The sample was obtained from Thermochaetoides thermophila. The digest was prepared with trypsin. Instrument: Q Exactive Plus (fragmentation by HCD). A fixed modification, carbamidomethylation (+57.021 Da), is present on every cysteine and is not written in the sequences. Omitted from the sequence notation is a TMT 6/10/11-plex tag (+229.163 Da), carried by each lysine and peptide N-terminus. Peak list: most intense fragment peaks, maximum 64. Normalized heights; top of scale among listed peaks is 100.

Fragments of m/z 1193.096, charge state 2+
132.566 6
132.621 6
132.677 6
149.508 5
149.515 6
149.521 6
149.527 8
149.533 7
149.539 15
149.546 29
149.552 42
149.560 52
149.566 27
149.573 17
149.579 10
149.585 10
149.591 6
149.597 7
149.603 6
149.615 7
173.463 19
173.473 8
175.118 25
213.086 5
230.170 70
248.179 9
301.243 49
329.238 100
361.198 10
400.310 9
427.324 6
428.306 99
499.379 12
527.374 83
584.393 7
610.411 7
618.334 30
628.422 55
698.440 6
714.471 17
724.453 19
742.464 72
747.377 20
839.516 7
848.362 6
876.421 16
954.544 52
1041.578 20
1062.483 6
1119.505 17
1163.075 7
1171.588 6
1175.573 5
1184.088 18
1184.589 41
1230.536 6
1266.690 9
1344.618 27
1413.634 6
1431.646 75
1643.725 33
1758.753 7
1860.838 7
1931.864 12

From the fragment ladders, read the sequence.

A precursor at m/z 1193.096 with charge 2+ means a neutral mass of 2384.177 Da.

y ions read from the C-terminal end; the starting point is water plus a proton (19.018):
y1 175.118: +156.100 = R
y2 361.198: +186.080 = W
y ion 618.334: +257.136 = tentatively A + W, or R + T, order unknown
y ion 747.377: +129.043 = E
y ion 876.421: +129.044 = E
y ion 1062.483: +186.062 = tentatively W, or A + D, or E + G, order unknown
y ion 1119.505: +57.022 = G
y ion 1344.618: +225.113 = tentatively P + Q, order unknown
y ion 1431.646: +87.028 = S
y ion 1643.725: +212.079 = tentatively D + P, order unknown
What remains between the final y ion and the whole peptide (MH+)? 741.46 = an unassigned stretch

b ions in order from the N-terminus, measured from a proton (1.007):
b1 329.238: +328.231 = V with the terminal +229.16
b2 428.306: +99.068 = V
b3 527.374: +99.068 = V
b4 628.422: +101.048 = T
b5 742.464: +114.042 = N
b6 839.516: +97.052 = P
b7 954.544: +115.028 = D
b8 1041.578: +87.034 = S
b10 1266.690: +225.112 = tentatively P + Q, order unknown

That gives VVVTNPDS{225.112}G{186.062}EE{257.136}WR; these steps do not settle the rest.

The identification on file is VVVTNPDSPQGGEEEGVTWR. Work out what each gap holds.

The gap of 225.112 is PQ, calculated 225.111.
The gap of 186.062 is GE, calculated 186.064.
The gap of 257.136 is GVT, calculated 257.138.
Whole peptide: calculated 2384.181 Da, measured 2384.177.

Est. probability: 99%
Interpreted peaks: y1 at 175.118, int(PD) at 213.086, intact tag at 230.170, a1 at 301.243, b1 at 329.238, y2 at 361.198, a2 at 400.310, b2 at 428.306, a3 at 499.379, b3 at 527.374, b4-H2O at 610.411, y5 at 618.334, b4 at 628.422, a5 at 714.471, b5-H2O at 724.453, b5 at 742.464, y6 at 747.377, b6 at 839.516, y7 at 876.421, b7 at 954.544, b8 at 1041.578, y9 at 1062.483, y10 at 1119.505, precursor-H2O++ at 1184.088, precursor-NH3++ at 1184.589, y11-NH3 at 1230.536, b10 at 1266.690, y12 at 1344.618, y13-H2O at 1413.634, y13 at 1431.646, y15 at 1643.725